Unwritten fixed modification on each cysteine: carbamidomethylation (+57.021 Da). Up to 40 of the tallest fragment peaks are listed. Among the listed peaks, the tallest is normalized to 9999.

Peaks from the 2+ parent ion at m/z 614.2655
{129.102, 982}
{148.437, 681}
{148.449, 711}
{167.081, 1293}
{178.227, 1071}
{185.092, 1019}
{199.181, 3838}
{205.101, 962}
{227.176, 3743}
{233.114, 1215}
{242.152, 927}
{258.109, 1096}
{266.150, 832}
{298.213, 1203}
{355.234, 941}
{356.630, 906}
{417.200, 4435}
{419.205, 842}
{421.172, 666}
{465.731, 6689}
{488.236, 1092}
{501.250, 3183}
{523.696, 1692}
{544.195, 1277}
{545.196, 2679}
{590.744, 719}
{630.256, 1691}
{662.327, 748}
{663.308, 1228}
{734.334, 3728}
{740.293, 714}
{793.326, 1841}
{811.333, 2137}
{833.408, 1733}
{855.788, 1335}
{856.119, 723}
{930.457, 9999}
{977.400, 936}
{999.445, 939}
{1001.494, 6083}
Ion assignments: y2 = 233.114, y4 = 417.200, y5 = 488.236, b6 = 740.293, b7 = 811.333, b7-H2O = 793.326, b9-H2O = 977.400, a2 = 205.101
Candidate peptides:
* TMQEYSAPSVD | probable
Modified residues: none
Elemental formula: C51H78N12O21S
Calculated mass: 1226.5125 Da
Intensity explained: 17%
Bond coverage: 3 of 10
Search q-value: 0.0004
Residues whose order the peaks leave open: T1-S6, P8-S9, V10-D11
Likely interfering peptide: LIAPVAEEETR (2+, m/z 614.33): b2 = 227.176, b3 = 298.213, y6 = 734.334, y7 = 833.408, y8 = 930.457, y9 = 1001.494

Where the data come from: The proteins underwent trypsin digestion. Instrument and fragmentation method: Orbitrap Fusion Lumos, HCD.